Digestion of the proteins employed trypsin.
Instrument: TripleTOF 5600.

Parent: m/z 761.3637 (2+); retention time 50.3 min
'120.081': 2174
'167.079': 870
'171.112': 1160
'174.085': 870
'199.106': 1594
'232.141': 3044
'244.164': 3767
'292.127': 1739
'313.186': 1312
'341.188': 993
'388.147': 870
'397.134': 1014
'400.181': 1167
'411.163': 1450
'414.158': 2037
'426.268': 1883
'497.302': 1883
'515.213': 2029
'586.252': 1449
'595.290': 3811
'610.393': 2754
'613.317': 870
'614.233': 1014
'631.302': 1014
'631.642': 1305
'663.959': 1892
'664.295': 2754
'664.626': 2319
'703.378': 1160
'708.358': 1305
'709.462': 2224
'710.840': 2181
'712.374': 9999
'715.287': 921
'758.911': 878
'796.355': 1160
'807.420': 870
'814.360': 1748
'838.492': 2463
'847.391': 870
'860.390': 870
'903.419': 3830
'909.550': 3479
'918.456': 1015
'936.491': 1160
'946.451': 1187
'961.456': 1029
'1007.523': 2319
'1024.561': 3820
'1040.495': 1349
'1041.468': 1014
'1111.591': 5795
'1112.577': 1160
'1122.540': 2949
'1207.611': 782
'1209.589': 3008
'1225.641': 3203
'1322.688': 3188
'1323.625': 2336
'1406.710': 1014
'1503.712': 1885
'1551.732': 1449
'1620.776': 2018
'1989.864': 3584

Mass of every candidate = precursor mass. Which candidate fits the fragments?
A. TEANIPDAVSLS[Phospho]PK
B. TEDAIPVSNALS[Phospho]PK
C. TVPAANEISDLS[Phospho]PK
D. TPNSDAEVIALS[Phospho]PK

D - TPNSDAEVIALS[Phospho]PK. b and y ions matched: 3 for A, 5 for B, 3 for C and 16 for D.

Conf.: 99%
Interpreted peaks: y2 at 244.164, y3 at 411.163, y5 at 595.290, y6 at 708.358, y8 at 936.491, y9 at 1007.523, y10 at 1122.540, y11 at 1209.589, y12 at 1323.625, y13 2+ at 710.840, b2 at 199.106, b4 at 400.181, b5 at 515.213, b6 at 586.252, b7 at 715.287, b8 at 814.360, y3-H3PO4 at 313.186, y4-H3PO4 at 426.268, y5-H3PO4 at 497.302, y6-H3PO4 at 610.393, y7-H3PO4 at 709.462, y8-H3PO4 at 838.492, y8-H2O at 918.456, y9-H3PO4 at 909.550, y10-H3PO4 at 1024.561, y11-H3PO4 at 1111.591, y12-H3PO4 at 1225.641, y12-H3PO4 2+ at 613.317, y13-H3PO4 at 1322.688, b8-H2O at 796.355, a2 at 171.112, p-H3PO4 2+ at 712.374, int NSDA at 388.147